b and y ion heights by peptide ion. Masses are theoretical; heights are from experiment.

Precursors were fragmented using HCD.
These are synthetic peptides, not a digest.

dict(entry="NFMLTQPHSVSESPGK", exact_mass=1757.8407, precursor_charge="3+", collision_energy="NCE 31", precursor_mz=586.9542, x=[147.1128, 204.1343, 262.1186, 301.1870, 388.2191, 393.1591, 464.2302, 506.2432, 512.7565, 517.2617, 576.7858, 604.2937, 627.3097, 683.8517, 703.3621, 749.3719, 790.3941, 822.9061, 927.4531, 1024.5059, 1152.5643, 1253.6121], RelativeIntensity=[12, 10, 64, 73, 29, 40, 25, 2, 91, 4, 9, 21, 55, 75, 12, 79, 35, 4, 13, 100, 4, 7], annotation=["y1+", "y2+", "b2+", "y3+", "y4+", "b3+", "y9++", "b4+", "y10++", "y5+", "y11++", "y6+", "y12++", "y13++", "y7+", "y14++", "y8+", "y15++", "y9+", "y10+", "y11+", "y12+"])

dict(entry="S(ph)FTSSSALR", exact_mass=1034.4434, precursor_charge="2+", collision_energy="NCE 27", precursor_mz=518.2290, x=[175.1190, 288.2030, 315.0740, 359.2401, 416.1217, 446.2722, 533.3042, 620.3362, 721.3839, 868.4523], RelativeIntensity=[24, 7, 15, 9, 13, 22, 75, 100, 74, 4], annotation=["y1+", "y2+", "b2+", "y3+", "b3+", "y4+", "y5+", "y6+", "y7+", "y8+"])

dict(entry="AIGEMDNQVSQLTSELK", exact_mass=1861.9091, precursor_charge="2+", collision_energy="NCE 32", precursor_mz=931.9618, x=[147.1128, 185.1284, 242.1499, 260.1969, 371.1925, 389.2395, 476.2715, 502.2330, 577.3192, 617.2599, 690.4033, 731.3029, 818.4618, 859.3615, 905.4938, 958.4299, 1004.5623, 1132.6208, 1173.5205, 1246.6637, 1286.6045, 1361.6907, 1492.7312, 1621.7738, 1678.7953], RelativeIntensity=[16, 34, 28, 30, 19, 9, 40, 3, 52, 7, 31, 5, 15, 7, 100, 4, 49, 15, 1, 19, 1, 25, 17, 2, 9], annotation=["y1+", "b2+", "b3+", "y2+", "b4+", "y3+", "y4+", "b5+", "y5+", "b6+", "y6+", "b7+", "y7+", "b8+", "y8+", "b9+", "y9+", "y10+", "b11+", "y11+", "b12+", "y12+", "y13+", "y14+", "y15+"])

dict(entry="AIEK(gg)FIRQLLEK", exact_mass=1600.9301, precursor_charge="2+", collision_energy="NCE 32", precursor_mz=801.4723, x=[147.1128, 185.1284, 276.1554, 389.2395, 550.8142, 607.3562, 644.8904, 709.4117, 728.4196, 786.4832, 899.5673, 1046.6357, 1213.7052, 1326.7892, 1455.8318], RelativeIntensity=[51, 37, 63, 45, 39, 44, 35, 98, 27, 50, 29, 34, 43, 100, 46], annotation=["y1+", "b2+", "y2+", "y3+", "b8++", "b9++", "y9++", "y10++", "b11++", "y6+", "y7+", "y8+", "b9+", "b10+", "b11+"])

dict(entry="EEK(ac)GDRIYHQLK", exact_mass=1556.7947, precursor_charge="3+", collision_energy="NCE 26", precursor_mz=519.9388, x=[147.1128, 259.0925, 260.1969, 263.1608, 344.6925, 388.2554, 429.1980, 435.7194, 479.2851, 525.3143, 536.7985, 565.3093, 649.8098, 650.3621, 688.3777, 706.3519, 714.8834, 801.4617], RelativeIntensity=[5, 2, 3, 2, 4, 3, 2, 3, 11, 9, 7, 100, 2, 46, 8, 8, 8, 2], annotation=["y1+", "b2+", "y2+", "y4++", "y5++", "y3+", "b3+", "b7++", "y7++", "y4+", "y8++", "y9++", "b10++", "y10++", "y5+", "b11++", "y11++", "y6+"])

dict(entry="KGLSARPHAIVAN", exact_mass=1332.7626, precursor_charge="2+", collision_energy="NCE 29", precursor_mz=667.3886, x=[133.0608, 204.0979, 303.1663, 459.7670, 516.3091, 565.8433, 601.3618, 603.3411, 613.3780, 847.4897, 918.5268, 1031.6108, 1130.6793, 1205.6749], RelativeIntensity=[12, 6, 6, 29, 82, 100, 79, 3, 6, 6, 6, 9, 3, 6], annotation=["y1+", "y2+", "y3+", "b9++", "b10++", "b11++", "b12++", "y12++", "b6+", "b8+", "b9+", "b10+", "b11+", "y12+"])

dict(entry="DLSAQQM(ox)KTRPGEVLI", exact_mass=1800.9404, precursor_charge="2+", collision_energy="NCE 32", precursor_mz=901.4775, x=[132.1019, 229.1183, 245.1860, 316.1503, 387.1874, 515.2460, 588.2955, 627.3712, 643.3046, 665.3326, 708.3874, 729.8539, 743.9059, 779.3881, 783.4723, 787.4219, 835.9302, 843.9640, 884.5200, 1012.6149, 1019.4826, 1159.6504, 1175.5837, 1287.7090, 1415.7675], RelativeIntensity=[4, 93, 29, 86, 32, 32, 11, 64, 29, 18, 25, 68, 36, 61, 79, 61, 50, 36, 100, 68, 11, 39, 25, 29, 11], annotation=["y1+", "b2+", "y2+", "b3+", "b4+", "b5+", "b10++", "y6+", "b6+", "b12++", "y12++", "b13++", "y13++", "b14++", "y7+", "y14++", "b15++", "y15++", "y8+", "y9+", "b9+", "y10+", "b10+", "y11+", "y12+"])

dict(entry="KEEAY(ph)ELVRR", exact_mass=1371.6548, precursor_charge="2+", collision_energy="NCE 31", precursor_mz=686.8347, x=[175.1190, 258.1448, 331.2201, 387.1874, 430.2885, 458.2245, 493.7446, 543.3726, 558.2659, 599.7788, 622.7872, 672.4152, 701.2542, 830.2968, 915.4448, 943.3809, 986.4819, 1042.4492, 1115.5245, 1198.5504, 1244.5671], RelativeIntensity=[100, 14, 18, 14, 13, 9, 26, 25, 57, 3, 66, 16, 10, 16, 31, 4, 42, 11, 47, 46, 33], annotation=["y1+", "b2+", "y2+", "b3+", "y3+", "b4+", "y7++", "y4+", "y8++", "b9++", "y9++", "y5+", "b5+", "b6+", "y6+", "b7+", "y7+", "b8+", "y8+", "b9+", "y9+"])

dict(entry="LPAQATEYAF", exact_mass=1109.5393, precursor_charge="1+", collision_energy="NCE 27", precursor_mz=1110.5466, x=[166.0863, 211.1441, 237.1234, 282.1812, 400.1867, 410.2398, 481.2769, 529.2293, 582.3246, 630.2770, 701.3141, 711.3672, 874.4305, 945.4677, 997.4625], RelativeIntensity=[1, 11, 1, 10, 5, 58, 66, 3, 30, 2, 2, 100, 78, 66, 22], annotation=["y1+", "b2+", "y2+", "b3+", "y3+", "b4+", "b5+", "y4+", "b6+", "y5+", "y6+", "b7+", "b8+", "b9+", "y9+"])

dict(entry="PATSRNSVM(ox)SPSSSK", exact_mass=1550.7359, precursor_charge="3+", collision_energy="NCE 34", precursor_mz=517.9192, x=[147.1128, 169.0972, 234.1448, 253.1345, 270.1448, 314.1641, 321.1768, 357.6801, 370.1682, 407.2143, 408.2089, 480.7320, 505.2617, 513.2780, 524.2480, 592.2937, 598.2904, 616.2904, 627.3209, 641.8065, 692.3303, 703.3224, 714.3529, 727.8488, 739.3291, 813.4213, 838.3975, 925.4295, 960.4567, 1039.4724, 1047.4888], RelativeIntensity=[16, 29, 16, 4, 4, 2, 13, 15, 1, 6, 6, 9, 35, 1, 6, 24, 2, 2, 4, 16, 86, 1, 11, 100, 17, 8, 1, 1, 3, 1, 3], annotation=["y1+", "b2+", "y2+", "y5++", "b3+", "b6++", "y3+", "b7++", "y7++", "b8++", "y4+", "b9++", "y5+", "b5+", "b10++", "y6+", "y11++", "b12++", "b6+", "y12++", "y13++", "b14++", "b7+", "y14++", "y7+", "b8+", "y8+", "y9+", "b9+", "y10+", "b10+"])

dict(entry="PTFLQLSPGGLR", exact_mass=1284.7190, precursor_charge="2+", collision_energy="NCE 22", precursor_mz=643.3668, x=[175.1190, 199.1077, 345.2245, 346.1761, 402.2459, 414.2403, 459.2602, 470.7823, 499.2987, 544.3166, 586.3307, 587.3188, 594.8404, 699.4148, 700.4028, 787.4349, 827.4734, 940.5574, 1087.6259, 1111.6146, 1188.6736], RelativeIntensity=[6, 24, 1, 30, 1, 2, 35, 2, 67, 13, 100, 57, 8, 73, 71, 34, 70, 32, 33, 4, 6], annotation=["y1+", "b2+", "y3+", "b3+", "y4+", "y8++", "b4+", "y9++", "y5+", "y10++", "y6+", "b5+", "y11++", "y7+", "b6+", "b7+", "y8+", "y9+", "y10+", "b11+", "y11+"])